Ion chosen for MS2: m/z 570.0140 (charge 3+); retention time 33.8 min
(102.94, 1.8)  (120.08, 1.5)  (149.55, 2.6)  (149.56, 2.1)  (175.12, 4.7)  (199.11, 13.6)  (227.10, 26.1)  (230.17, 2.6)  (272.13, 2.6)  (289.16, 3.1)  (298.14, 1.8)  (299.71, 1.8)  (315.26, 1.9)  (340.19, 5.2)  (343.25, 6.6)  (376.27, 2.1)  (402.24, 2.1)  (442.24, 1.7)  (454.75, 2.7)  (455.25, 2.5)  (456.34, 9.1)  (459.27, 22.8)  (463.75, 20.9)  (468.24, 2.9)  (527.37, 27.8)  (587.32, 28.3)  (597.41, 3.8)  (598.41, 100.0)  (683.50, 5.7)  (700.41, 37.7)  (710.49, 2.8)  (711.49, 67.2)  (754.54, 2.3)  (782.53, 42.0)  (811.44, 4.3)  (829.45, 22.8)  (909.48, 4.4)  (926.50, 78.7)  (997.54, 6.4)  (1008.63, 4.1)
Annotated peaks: 175.12 (y1+ +R); 289.16 (y2+ +N); 402.24 (y3+ +L); 459.27 (y4+ +G); 587.32 (y5+ +Q); 700.41 (y6+ +I); 829.45 (y7+ +E); 926.50 (y8+ +P); 463.75 (y8++); 997.54 (y9+ +A); 343.25 (b1+ +[+229.1629]-L); 456.34 (b2+ +L); 527.37 (b3+ +A); 598.41 (b4+ +A); 711.49 (b5+ +L); 782.53 (b6+ +A); 1008.63 (b8+ +PE); 272.13 (y2-NH3+); 442.24 (y4-NH3+); 811.44 (y7-H2O+); 909.48 (y8-NH3+); 454.75 (y8-H2O++); 455.25 (y8-NH3++); 315.26 (a1+); 683.50 (a5+); 754.54 (a6+); 199.11 (int. PE-CO); 227.10 (int. PE); 298.14 (int. APE); 340.19 (int. PEI); 468.24 (int. PEIQ); 230.17 (tag ion)
Call: [+229.1629]-LLAALAPEIQGLNR [99%]
Modified residues: a TMT 6/10/11-plex tag on the N-terminus
Elemental formula: C74[13C]4H135N20[15N]O21
Theoretical neutral mass: 1707.0246 Da
Mass error: -2.6 ppm
Intensity explained: 97%
Bond coverage: 13 of 13

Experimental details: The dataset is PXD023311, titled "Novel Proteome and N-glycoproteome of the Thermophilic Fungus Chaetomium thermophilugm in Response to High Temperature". The sample was prepared from Thermochaetoides thermophila. Recorded for this sample: strain: CGMCC 3.17990; material: mycelium; medium: CCM medium; time: 3 days growth; temperature: 30, 50 and 55 °C mixed in one TMT set; fraction: 10. Proteolytic enzyme: trypsin. Instrument: Q Exactive Plus; fragmentation: HCD.